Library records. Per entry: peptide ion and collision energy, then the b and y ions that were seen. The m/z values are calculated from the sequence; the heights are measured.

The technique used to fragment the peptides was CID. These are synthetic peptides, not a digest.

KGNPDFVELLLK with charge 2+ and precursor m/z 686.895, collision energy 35
260.197	260	y2
300.167	80	b3
373.281	120	y3
379.695	10	b7^2
397.219	30	b4
431.276	20	y7^2
444.217	70	b8^2
486.365	260	y4
500.759	170	b9^2
512.246	200	b5
537.316	120	y9^2
557.301	140	b10^2
594.337	40	y10^2
613.843	50	b11^2
615.408	180	y5
659.315	170	b6
714.476	110	y6
758.383	140	b7
861.544	300	y7
887.426	509	b8
976.571	70	y8
1000.510	559	b9
1073.624	639	y9
1113.594	999	b10
1187.667	90	y10
1226.678	579	b11
1244.688	500	y11

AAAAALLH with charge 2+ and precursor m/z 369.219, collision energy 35
143.081	290	b2
156.077	300	y1
214.119	170	b3
227.145	40	y4^2
269.161	110	y2
285.156	260	b4
298.182	280	y6^2
333.700	60	y7^2
356.193	160	b5
382.245	150	y3
453.282	460	y4
469.277	130	b6
524.319	340	y5
582.361	60	b7
595.356	999	y6
666.393	20	y7

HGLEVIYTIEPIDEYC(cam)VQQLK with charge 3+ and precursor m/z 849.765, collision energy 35
258.661	16	y4^2
260.197	65	y2
325.187	65	b6^2
388.255	197	y3
406.719	33	b7^2
437.214	82	b4
457.243	98	b8^2
469.742	65	y7^2
513.785	115	b9^2
516.314	295	y4
534.263	49	y8^2
536.283	147	b5
578.306	180	b10^2
591.777	82	y9^2
615.382	164	y5
626.832	229	b11^2
648.319	98	y10^2
649.367	344	b6
683.374	147	b12^2
696.845	999	y11^2
761.366	442	y12^2
775.413	410	y6
805.409	262	b14^2
812.430	459	b7
817.908	524	y13^2
868.432	115	y14^2
886.941	180	b15^2
913.478	246	b8
938.476	360	y7
949.964	98	y15^2
966.956	115	b16^2
1006.506	98	y16^2
1016.490	377	b17^2
1026.562	475	b9
1056.040	131	y17^2
1067.519	197	y8
1080.520	360	b18^2
1120.561	49	y18^2
1144.549	622	b19^2
1155.604	982	b10
1182.546	311	y9
1201.091	852	b20^2
1205.614	33	y20^2
1252.657	65	b11
1295.630	49	y10
1365.741	98	b12
1392.683	410	y11
1521.725	33	y12
1609.811	16	b14

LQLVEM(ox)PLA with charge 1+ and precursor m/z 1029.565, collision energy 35
300.192	40	y3
355.234	10	b3
447.227	170	y4
454.302	30	b4
576.270	100	y5
583.345	30	b5
675.338	50	y6
730.380	999	b6
788.422	190	y7
827.433	60	b7
940.517	549	b8

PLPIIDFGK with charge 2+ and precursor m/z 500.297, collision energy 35
211.144	230	b2
351.203	60	y3
395.229	330	y7^2
421.281	20	b4
451.771	40	y8^2
466.230	20	y4
579.314	20	y5
649.392	40	b6
692.398	20	y6
789.451	999	y7
796.460	10	b7
853.482	20	b8

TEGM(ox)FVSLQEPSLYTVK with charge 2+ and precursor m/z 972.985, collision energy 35
347.229	60	y3
435.154	50	b4
510.292	90	y4
582.223	40	b5
589.327	20	y10^2
623.376	20	y5
681.291	180	b6
682.377	40	y12^2
710.408	20	y6
755.911	10	y13^2
768.323	30	b7
807.461	639	y7
829.429	30	y14^2
857.940	110	y15^2
881.407	100	b8
936.504	410	y8
1009.466	90	b9
1064.562	430	y9
1138.509	240	b10
1177.646	230	y10
1264.678	999	y11
1322.593	10	b12
1363.747	180	y12
1435.677	40	b13
1510.815	90	y13
1598.741	60	b14
1699.788	20	b15
1798.857	30	b16

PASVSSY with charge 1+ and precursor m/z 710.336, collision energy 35
256.129	492	b3
269.113	130	y2
355.198	999	b4
356.145	304	y3
442.230	883	b5
455.214	145	y4
529.262	594	b6
542.246	348	y5
613.283	72	y6

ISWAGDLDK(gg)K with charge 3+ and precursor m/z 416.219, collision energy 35
201.123	180	b2
309.184	50	y4^2
366.698	20	y5^2
387.203	20	b3
389.251	30	y2
395.209	90	y6^2
430.727	110	y7^2
458.240	40	b4
504.278	80	y3
515.261	160	b5
523.767	999	y8^2
550.772	10	b9^2
567.283	839	y9^2
617.362	40	y4
630.288	30	b6
732.389	10	y5
789.410	70	y6
860.447	30	y7

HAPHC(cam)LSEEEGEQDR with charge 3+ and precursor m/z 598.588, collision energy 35
175.119	30	y1
209.103	170	b2
222.111	40	b4^2
274.127	40	y4^2
290.146	90	y2
302.126	509	b5^2
306.156	20	b3
358.668	440	b6^2
367.159	40	y6^2
402.185	310	b7^2
418.204	270	y3
431.680	30	y7^2
443.215	310	b4
466.706	519	b8^2
496.202	30	y8^2
531.227	999	b9^2
539.718	70	y9^2
547.247	170	y4
603.246	40	b5
604.269	300	y5
624.259	190	b11^2
676.275	190	y11^2
688.780	260	b12^2
716.330	240	b6
733.311	519	y6
744.805	70	y12^2
752.810	120	b13^2
793.331	480	y13^2
803.362	100	b7
810.323	210	b14^2
828.850	140	y14^2
862.354	440	y7
932.404	70	b8
991.396	210	y8
1061.447	90	b9
1078.428	430	y9
1191.512	80	y10
1351.543	20	y11

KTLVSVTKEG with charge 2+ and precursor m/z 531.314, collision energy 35
205.082	78	y2
230.150	222	b2
314.705	22	b6^2
333.177	144	y3
343.234	67	b3
360.200	22	y7^2
416.742	78	y8^2
429.276	111	b8^2
434.225	233	y4
442.302	300	b4
467.266	44	y9^2
493.798	999	b9^2
620.325	611	y6
628.403	244	b6
719.393	266	y7
729.451	289	b7
832.477	433	y8
857.545	444	b8
933.525	677	y9

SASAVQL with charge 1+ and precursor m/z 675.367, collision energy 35
246.108	10	b3
260.160	270	y2
317.146	100	b4
359.229	120	y3
416.214	999	b5
430.266	50	y4
517.298	170	y5
544.273	859	b6